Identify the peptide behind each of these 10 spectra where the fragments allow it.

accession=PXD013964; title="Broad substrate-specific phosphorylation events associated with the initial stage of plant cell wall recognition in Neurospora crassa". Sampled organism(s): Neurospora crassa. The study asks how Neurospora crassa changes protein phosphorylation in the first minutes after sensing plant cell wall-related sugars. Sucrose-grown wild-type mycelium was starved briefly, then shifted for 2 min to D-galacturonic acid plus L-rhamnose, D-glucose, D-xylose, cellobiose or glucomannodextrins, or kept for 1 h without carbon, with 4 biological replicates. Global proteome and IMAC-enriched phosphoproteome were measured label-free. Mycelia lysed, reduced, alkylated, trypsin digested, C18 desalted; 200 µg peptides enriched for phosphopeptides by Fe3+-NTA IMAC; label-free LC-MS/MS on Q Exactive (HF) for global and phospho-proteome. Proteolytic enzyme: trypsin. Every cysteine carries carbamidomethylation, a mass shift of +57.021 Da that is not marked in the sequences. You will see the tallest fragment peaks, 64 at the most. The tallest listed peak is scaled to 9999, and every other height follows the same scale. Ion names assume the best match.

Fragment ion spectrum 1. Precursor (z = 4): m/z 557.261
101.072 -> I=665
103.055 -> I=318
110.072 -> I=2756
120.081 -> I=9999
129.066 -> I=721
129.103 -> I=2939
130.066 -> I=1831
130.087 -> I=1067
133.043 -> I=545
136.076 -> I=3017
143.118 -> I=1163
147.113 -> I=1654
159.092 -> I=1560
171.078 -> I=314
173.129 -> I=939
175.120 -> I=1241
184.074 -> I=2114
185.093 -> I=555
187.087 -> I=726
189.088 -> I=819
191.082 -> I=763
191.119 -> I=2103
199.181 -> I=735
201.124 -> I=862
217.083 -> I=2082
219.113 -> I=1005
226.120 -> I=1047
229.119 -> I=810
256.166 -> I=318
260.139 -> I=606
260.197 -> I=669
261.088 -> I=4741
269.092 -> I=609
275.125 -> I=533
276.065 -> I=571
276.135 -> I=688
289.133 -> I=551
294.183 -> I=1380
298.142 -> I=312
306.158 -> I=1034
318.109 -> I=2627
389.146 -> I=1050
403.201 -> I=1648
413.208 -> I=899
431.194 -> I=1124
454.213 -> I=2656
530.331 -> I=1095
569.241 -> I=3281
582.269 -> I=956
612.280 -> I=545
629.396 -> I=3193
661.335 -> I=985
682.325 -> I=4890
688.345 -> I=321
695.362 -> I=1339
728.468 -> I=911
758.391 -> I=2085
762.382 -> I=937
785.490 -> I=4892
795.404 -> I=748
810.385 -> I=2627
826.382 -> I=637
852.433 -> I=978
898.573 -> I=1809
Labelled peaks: 147.113 [y1 +K] | 661.335 [y5] | 758.391 [y6 +P] | 219.113 [b2 +FA] | 431.194 [b4 +DP] | 129.103 [y1-H2O] | 130.087 [y1-NH3] | 191.119 [a2] | 403.201 [a4] | 612.280 [int PPECK] | 688.345 [int PQYWL] | 101.072 [immonium Q] | 110.072 [immonium H] | 120.081 [immonium F] | 133.043 [immonium C(cam)] | 136.076 [immonium Y] | 159.092 [immonium W]
First choice: FADPQYWLHYFPPECKK
Probability: 50%
Alternatives: none of these 50%
Measured neutral mass: 2225.015 Da

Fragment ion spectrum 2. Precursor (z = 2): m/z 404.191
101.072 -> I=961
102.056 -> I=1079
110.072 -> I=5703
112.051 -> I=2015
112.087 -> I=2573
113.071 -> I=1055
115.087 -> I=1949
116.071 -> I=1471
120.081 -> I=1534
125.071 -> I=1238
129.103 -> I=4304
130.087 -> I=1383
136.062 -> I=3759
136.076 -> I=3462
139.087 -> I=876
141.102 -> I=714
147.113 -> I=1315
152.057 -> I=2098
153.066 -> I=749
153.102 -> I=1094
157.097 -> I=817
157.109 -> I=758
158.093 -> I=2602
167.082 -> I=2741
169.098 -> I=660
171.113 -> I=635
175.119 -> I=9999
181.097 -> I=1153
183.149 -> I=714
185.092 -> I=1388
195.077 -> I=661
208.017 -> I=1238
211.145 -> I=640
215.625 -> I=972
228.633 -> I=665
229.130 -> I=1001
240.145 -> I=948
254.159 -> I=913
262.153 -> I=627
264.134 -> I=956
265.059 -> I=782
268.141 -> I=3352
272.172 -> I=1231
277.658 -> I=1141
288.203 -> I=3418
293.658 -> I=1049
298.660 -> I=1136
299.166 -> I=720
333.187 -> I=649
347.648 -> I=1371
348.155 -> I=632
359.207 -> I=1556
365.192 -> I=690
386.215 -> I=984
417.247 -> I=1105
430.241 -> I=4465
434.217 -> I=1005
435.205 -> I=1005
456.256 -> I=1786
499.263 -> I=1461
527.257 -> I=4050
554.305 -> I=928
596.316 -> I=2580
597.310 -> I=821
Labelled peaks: 175.119 [y1 +R] | 262.153 [y2 +S] | 333.187 [y3 +A] | 430.241 [y4 +P] | 215.625 [y4^2] | 347.648 [y6^2 +PS[Phospho]] | 211.145 [b2 +LP] | 157.109 [y1-H2O] | 158.093 [y1-NH3] | 499.263 [y5-H3PO4] | 596.316 [y6-H3PO4] | 298.660 [y6-H3PO4^2] | 183.149 [a2] | 112.087 [immonium R-NH3]
First choice: LPS[Phospho]PASR
Probability: 95%
Alternatives: none in contention
Modified residues: phosphorylation on S3
Monoisotopic mass: 806.3688 Da
Cleavages seen: 6 of 6
Measured neutral mass: 806.367 Da
Residues the ladder does not order: none

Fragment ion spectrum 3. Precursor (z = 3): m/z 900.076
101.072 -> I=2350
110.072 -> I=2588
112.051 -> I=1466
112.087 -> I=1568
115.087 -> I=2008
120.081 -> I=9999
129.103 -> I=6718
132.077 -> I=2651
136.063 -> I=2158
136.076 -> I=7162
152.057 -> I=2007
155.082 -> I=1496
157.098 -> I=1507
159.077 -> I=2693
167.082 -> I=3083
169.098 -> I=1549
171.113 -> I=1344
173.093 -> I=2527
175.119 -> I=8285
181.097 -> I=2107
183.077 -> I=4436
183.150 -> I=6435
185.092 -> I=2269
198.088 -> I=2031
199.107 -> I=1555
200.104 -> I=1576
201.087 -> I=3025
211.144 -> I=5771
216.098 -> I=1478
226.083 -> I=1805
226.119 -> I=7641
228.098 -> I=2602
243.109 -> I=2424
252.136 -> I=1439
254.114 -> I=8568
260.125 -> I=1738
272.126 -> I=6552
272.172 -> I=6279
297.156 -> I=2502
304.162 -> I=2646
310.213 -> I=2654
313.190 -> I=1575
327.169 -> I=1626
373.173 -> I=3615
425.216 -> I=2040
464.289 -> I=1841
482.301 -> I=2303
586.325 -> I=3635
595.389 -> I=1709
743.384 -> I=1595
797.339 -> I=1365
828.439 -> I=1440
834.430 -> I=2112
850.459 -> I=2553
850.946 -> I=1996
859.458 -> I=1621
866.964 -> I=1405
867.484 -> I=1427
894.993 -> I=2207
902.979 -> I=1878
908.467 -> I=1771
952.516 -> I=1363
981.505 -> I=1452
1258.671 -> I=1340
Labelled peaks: nothing assigned
First choice: no reliable match
Measured neutral mass: 2697.206 Da

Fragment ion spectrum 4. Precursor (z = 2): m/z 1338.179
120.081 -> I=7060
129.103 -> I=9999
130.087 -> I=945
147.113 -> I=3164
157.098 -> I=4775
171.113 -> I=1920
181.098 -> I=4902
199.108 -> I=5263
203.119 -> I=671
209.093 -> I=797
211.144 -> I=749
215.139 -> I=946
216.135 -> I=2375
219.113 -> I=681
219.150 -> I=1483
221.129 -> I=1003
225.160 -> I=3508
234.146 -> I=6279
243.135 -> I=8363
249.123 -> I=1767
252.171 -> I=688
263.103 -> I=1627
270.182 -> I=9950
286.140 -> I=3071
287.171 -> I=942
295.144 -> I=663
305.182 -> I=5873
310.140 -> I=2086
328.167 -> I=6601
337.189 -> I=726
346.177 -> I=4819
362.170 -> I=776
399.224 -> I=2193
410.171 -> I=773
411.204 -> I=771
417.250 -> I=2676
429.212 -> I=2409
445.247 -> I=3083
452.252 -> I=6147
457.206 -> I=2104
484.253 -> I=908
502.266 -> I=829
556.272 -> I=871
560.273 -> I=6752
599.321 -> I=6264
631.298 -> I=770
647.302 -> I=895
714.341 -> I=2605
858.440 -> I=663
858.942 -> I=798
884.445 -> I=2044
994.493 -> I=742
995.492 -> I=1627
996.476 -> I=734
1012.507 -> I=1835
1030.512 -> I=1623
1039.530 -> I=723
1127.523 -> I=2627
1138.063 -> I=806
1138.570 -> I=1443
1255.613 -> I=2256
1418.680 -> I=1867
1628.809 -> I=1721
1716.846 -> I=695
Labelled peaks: nothing assigned
First choice: unknown
Measured neutral mass: 2674.343 Da

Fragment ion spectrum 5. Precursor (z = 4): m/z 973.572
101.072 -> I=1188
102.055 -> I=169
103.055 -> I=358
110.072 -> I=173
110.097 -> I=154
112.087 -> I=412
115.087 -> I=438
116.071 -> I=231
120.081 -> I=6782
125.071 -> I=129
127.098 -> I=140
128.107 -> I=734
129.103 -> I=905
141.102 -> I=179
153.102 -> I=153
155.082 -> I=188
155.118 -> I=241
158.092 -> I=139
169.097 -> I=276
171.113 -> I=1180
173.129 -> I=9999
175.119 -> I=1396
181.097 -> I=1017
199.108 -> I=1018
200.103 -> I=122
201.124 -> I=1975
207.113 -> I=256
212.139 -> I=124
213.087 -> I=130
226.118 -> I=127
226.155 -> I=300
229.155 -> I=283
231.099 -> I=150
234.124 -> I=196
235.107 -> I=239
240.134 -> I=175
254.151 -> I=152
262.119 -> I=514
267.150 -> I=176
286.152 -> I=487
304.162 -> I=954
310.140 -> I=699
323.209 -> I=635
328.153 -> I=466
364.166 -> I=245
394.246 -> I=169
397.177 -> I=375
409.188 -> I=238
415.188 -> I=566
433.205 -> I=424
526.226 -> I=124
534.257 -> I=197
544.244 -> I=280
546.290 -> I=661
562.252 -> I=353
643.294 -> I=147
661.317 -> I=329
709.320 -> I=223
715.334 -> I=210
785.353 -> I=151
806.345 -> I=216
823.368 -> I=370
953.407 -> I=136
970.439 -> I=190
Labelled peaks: nothing assigned
First choice: no reliable match
Measured neutral mass: 3890.259 Da

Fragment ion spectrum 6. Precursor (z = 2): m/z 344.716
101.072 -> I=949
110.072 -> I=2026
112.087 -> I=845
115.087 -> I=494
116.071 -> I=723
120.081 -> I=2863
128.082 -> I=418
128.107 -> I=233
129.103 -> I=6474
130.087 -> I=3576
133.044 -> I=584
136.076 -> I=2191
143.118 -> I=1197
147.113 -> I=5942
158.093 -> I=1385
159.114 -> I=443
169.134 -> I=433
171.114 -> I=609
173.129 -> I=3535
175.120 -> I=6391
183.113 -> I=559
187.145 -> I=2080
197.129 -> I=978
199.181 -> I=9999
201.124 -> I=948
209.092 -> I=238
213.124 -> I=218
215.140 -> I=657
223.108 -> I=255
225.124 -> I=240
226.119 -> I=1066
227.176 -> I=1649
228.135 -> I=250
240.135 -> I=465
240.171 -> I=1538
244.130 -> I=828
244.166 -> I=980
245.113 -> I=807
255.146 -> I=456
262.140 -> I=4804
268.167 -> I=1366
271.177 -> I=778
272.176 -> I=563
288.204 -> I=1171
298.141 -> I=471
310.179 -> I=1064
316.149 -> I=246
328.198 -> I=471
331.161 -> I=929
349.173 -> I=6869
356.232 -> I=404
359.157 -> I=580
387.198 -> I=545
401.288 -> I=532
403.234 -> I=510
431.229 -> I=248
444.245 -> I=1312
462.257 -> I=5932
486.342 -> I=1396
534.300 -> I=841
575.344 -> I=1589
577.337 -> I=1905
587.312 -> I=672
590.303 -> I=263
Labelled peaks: nothing assigned
First choice: not identified
Measured neutral mass: 687.417 Da

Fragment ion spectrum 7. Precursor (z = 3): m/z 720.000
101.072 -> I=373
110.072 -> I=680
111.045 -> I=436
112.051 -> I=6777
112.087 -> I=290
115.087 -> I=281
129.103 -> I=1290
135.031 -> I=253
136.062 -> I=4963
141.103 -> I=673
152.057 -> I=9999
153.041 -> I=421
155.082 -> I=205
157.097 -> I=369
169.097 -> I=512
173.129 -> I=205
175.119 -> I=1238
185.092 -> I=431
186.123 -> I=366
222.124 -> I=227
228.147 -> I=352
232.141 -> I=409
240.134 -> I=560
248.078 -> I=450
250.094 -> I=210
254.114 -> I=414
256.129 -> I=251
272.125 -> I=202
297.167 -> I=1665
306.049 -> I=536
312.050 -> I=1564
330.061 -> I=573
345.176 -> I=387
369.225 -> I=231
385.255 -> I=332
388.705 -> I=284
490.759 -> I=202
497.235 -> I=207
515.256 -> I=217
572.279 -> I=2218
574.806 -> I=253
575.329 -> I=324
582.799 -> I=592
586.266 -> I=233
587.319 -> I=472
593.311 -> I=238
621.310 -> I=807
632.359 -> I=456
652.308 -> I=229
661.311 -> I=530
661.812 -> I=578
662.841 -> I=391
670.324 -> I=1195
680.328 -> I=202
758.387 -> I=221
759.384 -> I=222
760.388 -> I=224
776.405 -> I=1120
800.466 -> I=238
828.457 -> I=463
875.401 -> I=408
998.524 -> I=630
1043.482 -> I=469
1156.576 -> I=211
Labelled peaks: nothing assigned
First choice: no reliable match
Measured neutral mass: 2156.978 Da

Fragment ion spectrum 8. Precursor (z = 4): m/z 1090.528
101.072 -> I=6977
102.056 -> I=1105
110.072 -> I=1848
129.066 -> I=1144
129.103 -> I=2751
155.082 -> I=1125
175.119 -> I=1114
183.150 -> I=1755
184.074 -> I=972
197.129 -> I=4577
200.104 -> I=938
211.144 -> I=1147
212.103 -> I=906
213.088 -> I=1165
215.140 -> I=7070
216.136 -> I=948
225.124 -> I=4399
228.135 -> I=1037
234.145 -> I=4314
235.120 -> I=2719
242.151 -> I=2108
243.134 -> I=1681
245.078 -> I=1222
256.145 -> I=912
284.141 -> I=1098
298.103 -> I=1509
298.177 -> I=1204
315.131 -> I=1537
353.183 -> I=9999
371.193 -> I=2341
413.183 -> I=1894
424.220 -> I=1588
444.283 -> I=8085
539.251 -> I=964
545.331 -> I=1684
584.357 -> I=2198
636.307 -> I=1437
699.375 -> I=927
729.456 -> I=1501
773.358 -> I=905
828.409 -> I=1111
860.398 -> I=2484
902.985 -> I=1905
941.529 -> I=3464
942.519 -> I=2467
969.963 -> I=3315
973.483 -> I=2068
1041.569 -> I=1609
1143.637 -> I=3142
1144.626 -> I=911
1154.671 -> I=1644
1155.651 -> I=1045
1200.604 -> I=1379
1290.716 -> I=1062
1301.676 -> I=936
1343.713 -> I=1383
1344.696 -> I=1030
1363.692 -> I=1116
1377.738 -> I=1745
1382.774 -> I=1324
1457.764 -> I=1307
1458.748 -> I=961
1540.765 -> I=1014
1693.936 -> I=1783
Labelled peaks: nothing assigned
First choice: none found
Measured neutral mass: 4358.083 Da

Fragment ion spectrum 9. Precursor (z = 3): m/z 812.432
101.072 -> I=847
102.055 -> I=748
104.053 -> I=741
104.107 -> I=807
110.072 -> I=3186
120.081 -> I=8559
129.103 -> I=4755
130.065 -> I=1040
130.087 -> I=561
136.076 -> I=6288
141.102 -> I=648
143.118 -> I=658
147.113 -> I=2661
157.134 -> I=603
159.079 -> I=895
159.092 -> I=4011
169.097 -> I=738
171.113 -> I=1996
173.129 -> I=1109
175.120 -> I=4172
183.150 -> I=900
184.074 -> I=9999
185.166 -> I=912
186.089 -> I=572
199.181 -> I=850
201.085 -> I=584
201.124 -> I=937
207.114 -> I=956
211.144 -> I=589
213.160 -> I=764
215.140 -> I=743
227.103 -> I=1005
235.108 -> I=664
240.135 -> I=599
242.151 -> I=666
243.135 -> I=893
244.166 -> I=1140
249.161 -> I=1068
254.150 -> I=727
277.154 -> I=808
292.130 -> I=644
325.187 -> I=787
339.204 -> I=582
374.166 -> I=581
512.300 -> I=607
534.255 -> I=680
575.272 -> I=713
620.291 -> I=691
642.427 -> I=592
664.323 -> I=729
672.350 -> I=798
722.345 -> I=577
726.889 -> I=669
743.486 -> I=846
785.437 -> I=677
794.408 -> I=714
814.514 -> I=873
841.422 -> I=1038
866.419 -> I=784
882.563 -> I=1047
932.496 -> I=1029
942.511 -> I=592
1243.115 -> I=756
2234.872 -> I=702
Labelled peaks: nothing assigned
First choice: none found
Measured neutral mass: 2434.274 Da

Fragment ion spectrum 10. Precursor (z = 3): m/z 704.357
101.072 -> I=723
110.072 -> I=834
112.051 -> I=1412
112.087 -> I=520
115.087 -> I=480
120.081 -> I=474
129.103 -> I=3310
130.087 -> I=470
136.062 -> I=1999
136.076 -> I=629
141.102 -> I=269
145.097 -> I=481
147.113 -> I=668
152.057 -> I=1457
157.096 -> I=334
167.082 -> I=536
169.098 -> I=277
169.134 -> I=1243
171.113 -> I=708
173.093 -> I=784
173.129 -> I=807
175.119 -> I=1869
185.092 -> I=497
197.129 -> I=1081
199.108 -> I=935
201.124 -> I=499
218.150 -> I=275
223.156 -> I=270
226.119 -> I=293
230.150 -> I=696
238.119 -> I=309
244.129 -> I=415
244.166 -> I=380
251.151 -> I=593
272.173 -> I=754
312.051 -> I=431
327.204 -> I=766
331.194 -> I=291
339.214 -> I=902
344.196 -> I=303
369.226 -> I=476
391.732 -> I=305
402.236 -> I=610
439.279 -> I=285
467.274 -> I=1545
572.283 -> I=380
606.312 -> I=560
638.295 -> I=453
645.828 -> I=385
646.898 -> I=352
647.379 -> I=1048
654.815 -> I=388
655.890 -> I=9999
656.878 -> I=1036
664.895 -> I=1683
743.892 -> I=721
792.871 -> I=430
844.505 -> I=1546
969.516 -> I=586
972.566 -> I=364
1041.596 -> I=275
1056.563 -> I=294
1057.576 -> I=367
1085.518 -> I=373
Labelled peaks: 147.113 [y1 +K] | 218.150 [y2 +A] | 402.236 [y4 +PS] | 792.871 [y15^2] | 201.124 [b2 +LS] | 129.103 [y1-H2O] | 130.087 [y1-NH3] | 969.516 [y10-H3PO4] | 645.828 [y13-H3PO4^2] | 743.892 [y15-H3PO4^2] | 173.129 [a2] | 112.087 [immonium R-NH3] | 120.081 [immonium F]
First choice: LSPTKPVFSSPSGTRS[Phospho]PSAK
Probability: 50%
Alternatives: LSPTKPVFSS[Phospho]PSGTRSPSAK 15%; LSPTKPVFSSPS[Phospho]GTRSPSAK 15%; LSPTKPVFSSPSGT[Phospho]RSPSAK 5%; none of these 15%
These differ only in where the modification sits.
Measured neutral mass: 2110.049 Da